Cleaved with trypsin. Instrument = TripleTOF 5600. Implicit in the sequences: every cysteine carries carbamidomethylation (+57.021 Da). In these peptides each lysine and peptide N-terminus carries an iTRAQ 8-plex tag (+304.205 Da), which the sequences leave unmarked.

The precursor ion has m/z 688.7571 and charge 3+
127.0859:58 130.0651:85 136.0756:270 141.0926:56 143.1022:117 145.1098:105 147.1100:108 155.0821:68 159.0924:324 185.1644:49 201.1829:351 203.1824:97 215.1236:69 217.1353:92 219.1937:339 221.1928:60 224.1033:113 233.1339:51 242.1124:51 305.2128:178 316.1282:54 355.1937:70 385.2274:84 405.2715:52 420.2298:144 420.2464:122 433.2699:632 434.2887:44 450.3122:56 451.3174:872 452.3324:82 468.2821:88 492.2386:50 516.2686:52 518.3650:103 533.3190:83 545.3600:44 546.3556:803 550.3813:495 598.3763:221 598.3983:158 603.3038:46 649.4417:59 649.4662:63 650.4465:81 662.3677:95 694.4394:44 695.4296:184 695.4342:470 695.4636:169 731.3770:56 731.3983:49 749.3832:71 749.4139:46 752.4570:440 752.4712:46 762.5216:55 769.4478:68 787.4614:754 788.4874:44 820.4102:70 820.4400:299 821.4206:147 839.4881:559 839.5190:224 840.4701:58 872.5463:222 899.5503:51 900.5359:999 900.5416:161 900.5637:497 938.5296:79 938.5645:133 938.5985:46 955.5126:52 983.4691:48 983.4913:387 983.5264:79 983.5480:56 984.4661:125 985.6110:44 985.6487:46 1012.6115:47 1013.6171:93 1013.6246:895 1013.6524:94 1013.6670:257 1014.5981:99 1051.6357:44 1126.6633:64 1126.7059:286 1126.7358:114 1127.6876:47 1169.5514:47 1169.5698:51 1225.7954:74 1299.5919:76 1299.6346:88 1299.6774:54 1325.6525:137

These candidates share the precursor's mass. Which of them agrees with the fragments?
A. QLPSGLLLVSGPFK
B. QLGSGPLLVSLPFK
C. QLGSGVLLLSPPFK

Result: A, QLPSGLLLVSGPFK.

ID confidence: 99%
Peak labels: 451.3174 is y1, 598.3763 is y2, 695.4342 is y3, 752.4570 is y4, 839.4881 is y5, 420.2464 is y5²⁺, 938.5645 is y6, 1051.6357 is y7, 433.2699 is b1, 546.3556 is b2, 787.4614 is b5, 900.5416 is b6, 1013.6246 is b7, 1126.7059 is b8, 1225.7954 is b9, 434.2887 is y1-NH3, 769.4478 is b5-H2O, 405.2715 is a1, 518.3650 is a2, 872.5463 is a6, 127.0859 is internal GP-CO, 155.0821 is internal GP, 224.1033 is internal PSG-H2O, 242.1124 is internal PSG, 355.1937 is internal LPSG, 468.2821 is internal PSGLL, 305.2128 is tag ion